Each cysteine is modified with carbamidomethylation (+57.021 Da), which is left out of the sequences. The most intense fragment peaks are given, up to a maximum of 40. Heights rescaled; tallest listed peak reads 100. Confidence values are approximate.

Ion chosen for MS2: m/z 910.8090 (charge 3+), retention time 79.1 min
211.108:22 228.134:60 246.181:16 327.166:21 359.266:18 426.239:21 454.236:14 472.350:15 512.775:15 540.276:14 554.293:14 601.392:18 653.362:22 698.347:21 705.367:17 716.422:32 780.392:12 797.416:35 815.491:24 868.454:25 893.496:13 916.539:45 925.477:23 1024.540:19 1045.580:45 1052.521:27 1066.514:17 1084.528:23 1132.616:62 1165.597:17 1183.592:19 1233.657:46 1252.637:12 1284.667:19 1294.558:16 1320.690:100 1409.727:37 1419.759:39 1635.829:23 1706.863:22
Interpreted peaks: 246.181 y2 +VK, 359.266 y3 +L, 472.350 y4 +L, 601.392 y5 +E, 716.422 y6 +D, 815.491 y7 +V, 916.539 y8 +T, 1045.580 y9 +E, 1132.616 y10 +S, 1233.657 y11 +T, 1320.690 y12 +S, 1419.759 y13 +V, 1635.829 y15 +SE, 1706.863 y16 +A, 228.134 b2 +VQ, 554.293 b6, 653.362 b7 +V, 925.477 b10 +NSA, 1024.540 b11 +V, 211.108 b2-NH3, 1165.597 b13-NH3, 327.166 internal PSAA, 540.276 internal PSAAVN
Putative peptide: VQPSAAVNSAVASEVSTSETVDELLVK (0.99)
Modifications: none | Formula: C116H196N30O45 | Error: +3.0 ppm | Source protein: beta-galactosidase (PBR_1221, D8DV21) | Taxon: Segatella baroniae | Stretches of unproven order: V1-Q2, P3-A6, N8-A10, S13-E14, V26-K27

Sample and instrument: Organism: Segatella baroniae B14. The sample: strain: B14; material: cells; medium: M2-B. Cleavage enzyme: trypsin. Instrument = Q Exactive HF; fragmentation = HCD.